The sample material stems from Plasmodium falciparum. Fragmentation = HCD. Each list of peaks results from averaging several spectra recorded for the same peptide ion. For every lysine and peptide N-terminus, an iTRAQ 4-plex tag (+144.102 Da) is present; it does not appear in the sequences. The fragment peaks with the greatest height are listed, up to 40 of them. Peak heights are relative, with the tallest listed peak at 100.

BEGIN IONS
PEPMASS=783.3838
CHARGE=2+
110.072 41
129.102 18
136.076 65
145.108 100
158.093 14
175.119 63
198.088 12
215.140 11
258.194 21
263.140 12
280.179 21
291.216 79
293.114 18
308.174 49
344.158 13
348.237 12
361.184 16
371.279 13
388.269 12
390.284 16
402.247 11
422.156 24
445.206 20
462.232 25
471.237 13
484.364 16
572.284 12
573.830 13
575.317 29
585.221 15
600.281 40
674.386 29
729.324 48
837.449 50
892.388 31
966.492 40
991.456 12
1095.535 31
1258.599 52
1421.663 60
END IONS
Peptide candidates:
1. YYEEYVITGER [0.99]
Modifications: only the fixed ones
Molecular formula: C69[13C]3H104N15[15N]O23
Monoisotopic mass: 1564.7531 Da
Order not shown by the fragments: G9-E10
Ion assignments: 145.108 -> whole tag | 136.076 -> imm(Y) | 175.119 -> y1 | 1258.599 -> y10 | 837.449 -> y7 | 308.174 -> b1 | 729.324 -> b4 | 600.281 -> b3 | 966.492 -> y8 | 892.388 -> b5 | 1095.535 -> y9 | 575.317 -> y5 | 674.386 -> y6 | 462.232 -> y4 | 422.156 -> internal YEE | 280.179 -> a1 | 445.206 -> y4-NH3 | 293.114 -> internal YE | 361.184 -> y3 | 585.221 -> internal YEEY | 158.093 -> y1-NH3 | 471.237 -> b2 | 344.158 -> y3-NH3 | 263.140 -> internal YV | 991.456 -> b6 | 572.284 -> a3 | 215.140 -> internal IT